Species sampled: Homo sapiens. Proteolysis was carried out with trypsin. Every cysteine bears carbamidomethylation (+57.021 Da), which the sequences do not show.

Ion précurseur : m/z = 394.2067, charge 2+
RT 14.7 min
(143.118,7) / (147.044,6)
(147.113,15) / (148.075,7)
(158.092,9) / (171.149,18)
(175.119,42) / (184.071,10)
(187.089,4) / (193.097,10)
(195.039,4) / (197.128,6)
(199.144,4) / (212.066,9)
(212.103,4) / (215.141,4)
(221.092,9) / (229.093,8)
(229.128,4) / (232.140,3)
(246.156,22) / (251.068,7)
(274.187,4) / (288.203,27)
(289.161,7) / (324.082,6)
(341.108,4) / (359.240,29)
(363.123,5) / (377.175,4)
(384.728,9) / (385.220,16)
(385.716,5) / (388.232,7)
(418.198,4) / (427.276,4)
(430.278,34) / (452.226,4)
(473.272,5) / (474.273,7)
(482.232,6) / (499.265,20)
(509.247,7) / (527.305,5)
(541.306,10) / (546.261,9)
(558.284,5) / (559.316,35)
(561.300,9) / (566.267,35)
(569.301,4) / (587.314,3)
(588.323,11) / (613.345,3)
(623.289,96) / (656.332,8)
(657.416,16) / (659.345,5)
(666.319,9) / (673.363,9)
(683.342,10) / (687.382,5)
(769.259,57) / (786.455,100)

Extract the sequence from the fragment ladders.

The precursor ion at m/z 394.2067 carries charge 2+, so its neutral mass is 786.399 Da.

Start at 19.018 (water plus a proton) and follow the y series from the C-terminus:
y1 175.119: +156.101 = R
y2 246.156: +71.037 = A
y3 359.240: +113.084 = L/I
y4 430.278: +71.038 = A
y5 559.316: +129.038 = E
y6 673.363: +114.047 = N
Taking the last y ion from MH+ leaves 114.04 = N

NNEALAR is the matched peptide, and its calculated mass is 786.398 Da. The masses do not tell L from I, so that choice is not read from the ladders.

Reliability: confident, 99%
Annotated peaks:
m/z 175.119: y_1
m/z 559.316: y_5
m/z 430.278: y_4
m/z 359.240: y_3
m/z 246.156: y_2
m/z 541.306: y_5-H2O
m/z 212.066: b_2-NH3
m/z 673.363: y_6
m/z 158.092: y_1-NH3
m/z 229.093: b_2
m/z 656.332: y_6-NH3
m/z 229.128: y_2-NH3
m/z 341.108: b_3-NH3